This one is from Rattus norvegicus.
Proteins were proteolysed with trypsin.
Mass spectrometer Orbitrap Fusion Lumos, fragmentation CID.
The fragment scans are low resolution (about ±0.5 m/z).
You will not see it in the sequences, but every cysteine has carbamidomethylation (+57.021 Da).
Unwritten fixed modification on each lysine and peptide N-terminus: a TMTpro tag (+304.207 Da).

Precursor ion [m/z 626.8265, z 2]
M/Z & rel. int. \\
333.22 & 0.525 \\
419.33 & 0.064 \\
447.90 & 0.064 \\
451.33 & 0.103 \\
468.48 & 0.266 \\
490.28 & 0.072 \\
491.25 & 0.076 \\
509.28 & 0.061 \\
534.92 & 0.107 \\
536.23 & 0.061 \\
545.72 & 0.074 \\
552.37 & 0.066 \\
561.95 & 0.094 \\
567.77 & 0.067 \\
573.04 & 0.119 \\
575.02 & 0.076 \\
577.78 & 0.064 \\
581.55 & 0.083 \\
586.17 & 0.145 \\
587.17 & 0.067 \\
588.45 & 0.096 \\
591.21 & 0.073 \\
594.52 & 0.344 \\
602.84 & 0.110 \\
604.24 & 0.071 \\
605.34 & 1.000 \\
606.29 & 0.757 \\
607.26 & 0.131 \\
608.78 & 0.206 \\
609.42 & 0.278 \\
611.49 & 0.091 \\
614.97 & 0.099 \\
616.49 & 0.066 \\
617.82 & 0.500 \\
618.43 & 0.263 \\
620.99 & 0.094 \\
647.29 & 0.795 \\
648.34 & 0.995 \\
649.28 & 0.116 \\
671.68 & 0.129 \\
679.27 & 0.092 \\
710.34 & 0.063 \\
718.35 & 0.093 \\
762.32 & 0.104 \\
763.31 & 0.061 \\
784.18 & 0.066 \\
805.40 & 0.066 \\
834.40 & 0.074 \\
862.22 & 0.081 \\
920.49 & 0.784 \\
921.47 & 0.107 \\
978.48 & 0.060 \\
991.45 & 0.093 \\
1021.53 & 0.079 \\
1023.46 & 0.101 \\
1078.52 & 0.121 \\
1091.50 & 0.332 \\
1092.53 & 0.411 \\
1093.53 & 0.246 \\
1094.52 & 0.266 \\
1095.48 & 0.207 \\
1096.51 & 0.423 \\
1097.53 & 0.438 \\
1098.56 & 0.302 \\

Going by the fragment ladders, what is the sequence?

Precursor m/z 626.8265 at 2+ works out to 1251.638 Da neutral mass.

With water plus a proton (19.018) as the starting point, the y ladder from the C-terminus reads:
y? 333.22: +314.20 = a mass that would fit Q + W
y? 648.34: +315.12 = a mass that would fit E + W
y? 834.40: +186.06 = a mass that would fit W, or A + D, or E + G, or S + V
Intact peptide (MH+) less the final y ion: 418.25 = N with the terminal +304.21

b-ion series, N-terminus onward, starting at 1.007 (a proton):
b1 419.33: +418.32 = N with the terminal +304.21
b2 490.28: +70.95 = A
b3 605.34: +115.06 = D
b4 718.35: +113.01 = L/I
b5 805.40: +87.05 = S
b6 920.49: +115.09 = D
b7 991.45: +70.96 = A
b8 1078.52: +87.07 = S
Gap from the last b ion to MH+ - H2O: 156.12 = R

The spectrum matches NADLSDASR, whose calculated mass is 1251.638 Da. The ladders do not distinguish L from I.

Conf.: 99%
Fragment matches:
m/z 333.22: y3
m/z 648.34: y6
m/z 834.40: y8
m/z 419.33: b1
m/z 490.28: b2
m/z 605.34: b3
m/z 718.35: b4
m/z 805.40: b5
m/z 920.49: b6
m/z 991.45: b7
m/z 1078.52: b8
m/z 588.45: b3-17
m/z 617.82: precursor-18(2+)
m/z 649.28: y6+i
m/z 921.47: b6+i